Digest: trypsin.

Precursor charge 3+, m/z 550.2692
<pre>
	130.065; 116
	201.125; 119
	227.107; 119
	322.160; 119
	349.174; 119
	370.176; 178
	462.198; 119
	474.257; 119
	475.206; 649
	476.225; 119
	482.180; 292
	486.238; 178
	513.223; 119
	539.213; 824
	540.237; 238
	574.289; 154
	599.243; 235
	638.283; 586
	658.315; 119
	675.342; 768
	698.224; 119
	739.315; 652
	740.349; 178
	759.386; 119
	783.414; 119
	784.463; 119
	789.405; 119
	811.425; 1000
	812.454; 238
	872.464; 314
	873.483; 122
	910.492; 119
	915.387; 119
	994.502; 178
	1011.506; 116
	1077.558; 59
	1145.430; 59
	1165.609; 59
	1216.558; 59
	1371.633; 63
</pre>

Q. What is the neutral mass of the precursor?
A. (m/z − 1.00728) × 3 = 1647.786 Da.

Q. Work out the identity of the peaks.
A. 322.160 -> y2+; 370.176 -> y6++; 539.213 -> y4+; 638.283 -> y5+; 811.425 -> b6+; 910.492 -> b7+

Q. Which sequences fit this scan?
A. VPEWWLVTVGC(+57.02)M(+15.99)R
Posterior probability: 99%

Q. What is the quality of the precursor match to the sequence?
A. Since the calculated m/z is 550.2707, the error works out to -2.7 ppm.

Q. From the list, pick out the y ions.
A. y2, y4, y5 and y6.

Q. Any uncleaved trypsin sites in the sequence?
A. No site was missed.

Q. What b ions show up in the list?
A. b6 and b7.